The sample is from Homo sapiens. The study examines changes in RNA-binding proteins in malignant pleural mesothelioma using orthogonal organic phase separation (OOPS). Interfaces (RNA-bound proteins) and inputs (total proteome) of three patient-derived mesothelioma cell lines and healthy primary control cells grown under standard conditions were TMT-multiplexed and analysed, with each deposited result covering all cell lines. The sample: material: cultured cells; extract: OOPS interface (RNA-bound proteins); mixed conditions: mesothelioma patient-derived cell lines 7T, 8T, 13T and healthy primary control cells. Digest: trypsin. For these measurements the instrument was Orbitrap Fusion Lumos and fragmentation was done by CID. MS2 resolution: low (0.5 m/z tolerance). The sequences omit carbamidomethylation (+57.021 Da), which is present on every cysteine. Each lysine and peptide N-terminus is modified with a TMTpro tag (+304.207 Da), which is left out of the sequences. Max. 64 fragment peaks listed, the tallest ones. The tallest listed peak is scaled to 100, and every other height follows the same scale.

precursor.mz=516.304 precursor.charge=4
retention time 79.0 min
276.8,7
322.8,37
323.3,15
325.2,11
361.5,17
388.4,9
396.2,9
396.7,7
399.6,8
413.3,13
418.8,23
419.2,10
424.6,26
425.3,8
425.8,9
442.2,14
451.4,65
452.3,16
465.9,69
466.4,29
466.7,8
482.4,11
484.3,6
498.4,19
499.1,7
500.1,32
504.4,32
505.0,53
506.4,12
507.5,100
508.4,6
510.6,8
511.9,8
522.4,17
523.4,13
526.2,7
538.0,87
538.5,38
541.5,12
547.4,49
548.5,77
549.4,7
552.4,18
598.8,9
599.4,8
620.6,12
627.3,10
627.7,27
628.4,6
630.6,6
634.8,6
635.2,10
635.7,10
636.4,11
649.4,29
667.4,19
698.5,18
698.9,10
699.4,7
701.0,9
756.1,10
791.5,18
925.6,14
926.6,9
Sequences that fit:
1. ELPFGDKDTK: 99%
PTMs: only the fixed ones | Elemental formula: C75[13C]21H155N15[15N]6O27 | Calculated monoisotopic mass: 2061.1928 Da | Matched intensity: 27% | Cleavages seen: 7 of 9 | Source protein: Cold shock domain-containing protein E1 (CSDE1, O75534) | Location: 296-305 | Taxon: Homo sapiens | Order taken from the database: E1-L2, G5-D6
Explained peaks:
ion	m/z
y2^2+	276.8
b3^2+	322.8
b5^2+ or y6^3+	424.6
y1	451.4
y1 isotope	452.3
b6^2+	482.4
precursor-18^4+	511.9
b2	547.4
y2	552.4
y6^2+	636.4
y3-18	649.4
y3	667.4
b7^2+	698.5
b8^2+	756.1
b4	791.5